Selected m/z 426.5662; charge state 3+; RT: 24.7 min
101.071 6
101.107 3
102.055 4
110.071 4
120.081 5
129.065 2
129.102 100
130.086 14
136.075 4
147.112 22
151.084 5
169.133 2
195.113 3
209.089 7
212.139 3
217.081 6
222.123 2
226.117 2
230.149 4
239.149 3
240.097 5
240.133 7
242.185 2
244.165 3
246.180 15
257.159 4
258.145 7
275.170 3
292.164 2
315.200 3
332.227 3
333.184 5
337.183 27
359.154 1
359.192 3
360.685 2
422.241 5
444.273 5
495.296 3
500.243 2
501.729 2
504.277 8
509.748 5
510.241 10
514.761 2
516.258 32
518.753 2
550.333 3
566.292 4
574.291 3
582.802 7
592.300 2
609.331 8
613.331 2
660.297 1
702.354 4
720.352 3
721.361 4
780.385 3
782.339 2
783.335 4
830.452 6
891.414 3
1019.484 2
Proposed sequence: IKQQDDKFQK
Est. probability: 99%
Runners-up: none
Modified residues: none | Cleavages seen: 8 of 9 | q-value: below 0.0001 | Source protein: Peroxisomal targeting signal receptor (PEX5, P35056) | Residues: 419-428 | Observed mass: 1276.677 Da
Fragment ions: 129.10 (y1-H2O) | 147.11 (y1) | 130.09 (y1-NH3) | 510.24 (y8-NH3++) | 258.15 (y2-NH3) | 582.80 (y9++) | 101.07 (imm(Q)) | 422.24 (y3) | 333.18 (y5++) | 509.75 (y8-H2O++) | 120.08 (imm(F)) | 257.16 (y2-H2O) | 566.29 (b9++) | 780.39 (y6) | 574.29 (y9-NH3++) | 275.17 (y2) | 101.11 (imm(K)) | 550.33 (y4) | 891.41 (y7-NH3) | 1019.48 (y8-NH3) | 242.19 (b2) | 518.75 (y8++) | 500.24 (int. KQQD) | 613.33 (b5) | 359.15 (int. DDK)

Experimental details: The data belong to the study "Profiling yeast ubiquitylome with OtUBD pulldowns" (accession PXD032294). The sample was obtained from Saccharomyces cerevisiae. The digestion used trypsin. For these measurements the instrument was Q Exactive.